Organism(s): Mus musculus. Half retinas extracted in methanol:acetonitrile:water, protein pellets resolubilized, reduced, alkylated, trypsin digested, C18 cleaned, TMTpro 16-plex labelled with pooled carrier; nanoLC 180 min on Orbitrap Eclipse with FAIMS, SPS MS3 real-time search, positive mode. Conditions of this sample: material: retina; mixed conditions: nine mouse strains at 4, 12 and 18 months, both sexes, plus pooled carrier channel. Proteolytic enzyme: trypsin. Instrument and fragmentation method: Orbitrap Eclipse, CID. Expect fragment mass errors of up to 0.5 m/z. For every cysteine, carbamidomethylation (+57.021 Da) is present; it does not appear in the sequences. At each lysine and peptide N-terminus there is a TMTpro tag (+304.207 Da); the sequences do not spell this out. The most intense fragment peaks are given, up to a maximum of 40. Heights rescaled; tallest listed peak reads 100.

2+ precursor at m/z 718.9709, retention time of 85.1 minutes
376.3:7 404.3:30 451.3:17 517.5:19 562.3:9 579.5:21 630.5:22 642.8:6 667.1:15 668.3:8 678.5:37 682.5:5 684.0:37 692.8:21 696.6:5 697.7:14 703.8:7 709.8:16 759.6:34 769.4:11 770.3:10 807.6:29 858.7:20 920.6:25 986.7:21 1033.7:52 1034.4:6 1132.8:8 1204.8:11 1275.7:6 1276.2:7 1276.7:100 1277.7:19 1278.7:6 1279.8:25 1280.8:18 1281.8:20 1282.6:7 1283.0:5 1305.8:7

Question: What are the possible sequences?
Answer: VLLEVQK
Probability: 95%
Other candidates: none

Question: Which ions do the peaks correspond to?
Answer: y1 451.3 | y2 579.5 | y3 678.5 | y4 807.6 | y5 920.6 | y6 1033.7 | b1 404.3 | b3 630.5 | b4 759.6 | b5 858.7 | b6 986.7 | y2-NH3 562.3 | a1 376.3 | b2 or y6++ 517.5 | precursor-H2O++ 709.8